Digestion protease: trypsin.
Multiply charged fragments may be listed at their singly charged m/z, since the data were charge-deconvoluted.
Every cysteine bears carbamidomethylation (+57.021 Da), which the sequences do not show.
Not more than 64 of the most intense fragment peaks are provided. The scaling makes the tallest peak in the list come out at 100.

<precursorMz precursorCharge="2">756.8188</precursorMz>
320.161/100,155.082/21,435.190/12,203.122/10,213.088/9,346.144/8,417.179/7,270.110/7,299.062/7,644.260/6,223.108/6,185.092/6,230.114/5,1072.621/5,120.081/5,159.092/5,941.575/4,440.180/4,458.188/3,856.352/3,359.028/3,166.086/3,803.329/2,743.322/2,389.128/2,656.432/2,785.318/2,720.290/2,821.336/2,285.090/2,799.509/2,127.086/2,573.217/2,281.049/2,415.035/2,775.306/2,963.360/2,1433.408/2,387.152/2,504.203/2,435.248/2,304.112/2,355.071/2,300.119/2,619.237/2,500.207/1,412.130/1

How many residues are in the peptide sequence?
Number of residues: 14.

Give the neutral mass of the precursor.
1511.623 Da, where the mass equals 2 times (m/z − 1.00728).

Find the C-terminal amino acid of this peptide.
F (phenylalanine).

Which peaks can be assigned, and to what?
y1 = 166.086, y2 = 223.108, y3 = 320.161, y4 = 435.190, b3 = 346.144, b4 = 417.179, b5 = 504.203, b6 = 619.237, b7 = 720.290, b8 = 821.336, b8-H2O = 803.329, a2 = 203.122, PG-CO internal = 127.086, PG internal = 155.082, DP-CO internal = 185.092, DP internal = 213.088, DPG internal = 270.110, SDT internal = 304.112, DASD internal = 389.128, imm(F) = 120.081, imm(W) = 159.092

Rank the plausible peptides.
MVDASDTTAWDPGF [99%]

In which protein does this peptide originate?
Translation initiation factor IF-2, mitochondrial (LOC113492461, A0A7E5VBP5, Trichoplusia ni), residues 693 to 706.